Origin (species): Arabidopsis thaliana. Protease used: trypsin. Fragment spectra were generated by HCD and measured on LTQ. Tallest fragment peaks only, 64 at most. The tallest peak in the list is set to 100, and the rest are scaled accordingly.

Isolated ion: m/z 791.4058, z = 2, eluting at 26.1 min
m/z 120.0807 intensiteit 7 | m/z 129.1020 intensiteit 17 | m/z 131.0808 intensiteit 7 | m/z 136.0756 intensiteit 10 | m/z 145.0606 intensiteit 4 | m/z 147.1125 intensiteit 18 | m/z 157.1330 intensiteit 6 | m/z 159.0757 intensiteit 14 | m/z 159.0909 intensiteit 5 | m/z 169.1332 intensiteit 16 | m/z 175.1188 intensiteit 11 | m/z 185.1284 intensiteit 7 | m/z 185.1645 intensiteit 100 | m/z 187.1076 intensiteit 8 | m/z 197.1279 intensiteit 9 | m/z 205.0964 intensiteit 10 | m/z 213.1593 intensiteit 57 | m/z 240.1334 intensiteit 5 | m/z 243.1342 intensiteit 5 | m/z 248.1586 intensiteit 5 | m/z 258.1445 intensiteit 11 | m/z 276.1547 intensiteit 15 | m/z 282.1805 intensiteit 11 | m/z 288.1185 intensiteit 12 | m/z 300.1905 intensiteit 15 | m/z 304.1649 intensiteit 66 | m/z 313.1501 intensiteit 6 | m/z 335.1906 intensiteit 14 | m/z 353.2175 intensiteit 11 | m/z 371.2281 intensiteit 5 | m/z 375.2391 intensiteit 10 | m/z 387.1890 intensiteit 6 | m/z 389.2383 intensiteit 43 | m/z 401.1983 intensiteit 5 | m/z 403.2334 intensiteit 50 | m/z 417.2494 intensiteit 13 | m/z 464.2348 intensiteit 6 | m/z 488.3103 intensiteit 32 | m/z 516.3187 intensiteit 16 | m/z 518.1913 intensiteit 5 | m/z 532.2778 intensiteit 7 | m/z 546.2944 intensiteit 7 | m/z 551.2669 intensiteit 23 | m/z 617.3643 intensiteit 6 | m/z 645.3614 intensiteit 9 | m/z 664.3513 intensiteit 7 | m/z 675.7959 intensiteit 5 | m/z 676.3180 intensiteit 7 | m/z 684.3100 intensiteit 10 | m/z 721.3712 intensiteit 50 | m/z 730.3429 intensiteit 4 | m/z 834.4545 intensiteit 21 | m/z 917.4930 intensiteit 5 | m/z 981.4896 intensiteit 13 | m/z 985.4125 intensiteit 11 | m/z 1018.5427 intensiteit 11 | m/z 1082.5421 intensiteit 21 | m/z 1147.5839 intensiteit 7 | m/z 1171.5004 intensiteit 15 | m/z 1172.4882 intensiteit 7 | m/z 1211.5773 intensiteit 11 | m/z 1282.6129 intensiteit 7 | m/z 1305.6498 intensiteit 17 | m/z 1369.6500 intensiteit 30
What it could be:
  IVSAETM(ox)IGLSESTK | 99%
Elemental formula: C66H116N16O26S; Theoretical neutral mass: 1580.7967 Da; Intensity explained: 57%; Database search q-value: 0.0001; Stretches of unproven order: I1-V2
Peaks accounted for:
129.10 y1-H2O
131.08 internal-SA-CO
147.11 y1
159.08 internal-SA
185.16 a2
187.11 internal-VS
213.16 b2
240.13 internal-VSA-H2O
248.16 y2
258.14 internal-VSA
282.18 b3-H2O
288.12 internal-SAE
300.19 b3
335.19 y3
353.22 b4-H2O
371.23 b4
387.19 internal-VSAE
464.23 y4
551.27 y5
664.35 y6
676.32 y13-H2O++
721.37 y7
730.34 b7-H2O
834.45 y8
917.49 y9-CH4SO
981.49 y9
1018.54 y10-CH4SO
1082.54 y10
1147.58 y11-CH4SO
1211.58 y11
1282.61 y12
1305.65 y13-CH4SO
1369.65 y13